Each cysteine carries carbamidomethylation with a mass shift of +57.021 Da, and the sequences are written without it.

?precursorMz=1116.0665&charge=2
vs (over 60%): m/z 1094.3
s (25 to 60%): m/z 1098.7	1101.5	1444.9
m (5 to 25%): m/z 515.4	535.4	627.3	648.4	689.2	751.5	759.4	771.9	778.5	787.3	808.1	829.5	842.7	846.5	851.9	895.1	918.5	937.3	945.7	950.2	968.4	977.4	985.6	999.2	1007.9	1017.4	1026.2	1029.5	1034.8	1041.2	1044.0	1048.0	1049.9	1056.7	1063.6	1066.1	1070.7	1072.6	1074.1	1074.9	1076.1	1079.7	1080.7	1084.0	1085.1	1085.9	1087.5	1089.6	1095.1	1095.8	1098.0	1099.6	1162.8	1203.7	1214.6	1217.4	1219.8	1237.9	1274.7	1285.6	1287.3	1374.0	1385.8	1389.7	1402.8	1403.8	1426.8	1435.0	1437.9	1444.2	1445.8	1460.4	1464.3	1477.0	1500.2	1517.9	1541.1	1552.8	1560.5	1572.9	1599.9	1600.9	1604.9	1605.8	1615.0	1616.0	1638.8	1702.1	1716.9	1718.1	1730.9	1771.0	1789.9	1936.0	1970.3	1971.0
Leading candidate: TPPFAISDQAEEVSEDVRLK (99%)
Mods: none
Formula: C97H155N25O35
Calculated monoisotopic mass: 2230.1117 Da
Share of listed intensity explained: 23%
Bond coverage: 12 of 19
Protein match: Aspartate--tRNA(Asp/Asn) ligase (aspS, O32038)
Residues: 110-129
Taxon: Bacillus subtilis
Neutral mass: 2230.118 Da
Annotated peaks: {"515.4": "y4", "627.3": "b6", "759.4": "y6", "829.5": "b8", "846.5": "y7", "895.1": "y16^2+", "945.7": "y8", "1017.4": "y18^2+", "1056.7": "y9-H2O or y19-H2O^2+", "1203.7": "y10", "1274.7": "y11", "1385.8": "b13 or y12-NH3", "1402.8": "y12", "1403.8": "y12 13C", "1444.9": "a14", "1517.9": "y13", "1604.9": "y14", "1605.8": "y14 13C", "1716.9": "b16", "1771.0": "y16-H2O", "1936.0": "y17"}

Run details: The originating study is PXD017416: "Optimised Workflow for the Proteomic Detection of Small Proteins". organism=Bacillus subtilis subsp. subtilis str. 168. Sample conditions: strain: 168 trp+; material: cells; extract: Lys-C digest; method: LTQ Orbitrap Elite, CID. Fragmentation was carried out by CID. Fragment masses are of low resolution, good to about 0.5 m/z.